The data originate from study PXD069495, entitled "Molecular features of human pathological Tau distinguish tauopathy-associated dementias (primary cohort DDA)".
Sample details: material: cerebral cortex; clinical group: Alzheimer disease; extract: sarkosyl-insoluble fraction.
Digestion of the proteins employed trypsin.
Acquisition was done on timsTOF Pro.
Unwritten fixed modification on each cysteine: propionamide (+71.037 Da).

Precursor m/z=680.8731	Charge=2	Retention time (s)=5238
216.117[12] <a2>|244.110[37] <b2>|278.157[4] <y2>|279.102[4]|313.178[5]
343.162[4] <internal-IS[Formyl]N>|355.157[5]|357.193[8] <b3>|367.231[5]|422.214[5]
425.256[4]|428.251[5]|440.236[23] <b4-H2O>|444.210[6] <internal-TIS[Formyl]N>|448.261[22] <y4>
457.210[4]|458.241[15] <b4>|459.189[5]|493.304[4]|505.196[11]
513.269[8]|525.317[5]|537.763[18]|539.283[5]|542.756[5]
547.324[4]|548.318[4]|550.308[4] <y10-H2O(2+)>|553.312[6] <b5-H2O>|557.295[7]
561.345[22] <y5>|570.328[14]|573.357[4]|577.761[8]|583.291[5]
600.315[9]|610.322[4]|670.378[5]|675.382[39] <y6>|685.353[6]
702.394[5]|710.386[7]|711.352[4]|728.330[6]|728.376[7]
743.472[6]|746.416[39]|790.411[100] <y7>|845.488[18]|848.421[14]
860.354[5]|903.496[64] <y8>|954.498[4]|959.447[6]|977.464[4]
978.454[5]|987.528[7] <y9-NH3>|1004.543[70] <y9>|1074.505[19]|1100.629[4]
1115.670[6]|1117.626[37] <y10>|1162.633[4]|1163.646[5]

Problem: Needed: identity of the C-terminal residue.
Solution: K, that is, lysine.

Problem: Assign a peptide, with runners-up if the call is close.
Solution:
* GWLTIS[Formyl]NIGIMK (0.90)

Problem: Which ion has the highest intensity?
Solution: m/z 790.411: y7, the last 7 residues (SNIGIMK), charge 1+.

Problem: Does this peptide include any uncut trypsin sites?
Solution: Missed sites: 0.

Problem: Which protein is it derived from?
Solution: Dynamin-3 (DNM3, Q9UQ16), residues 530 to 541.

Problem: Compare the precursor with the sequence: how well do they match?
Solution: The theoretical m/z is 680.8683, which gives an error of +7.0 ppm.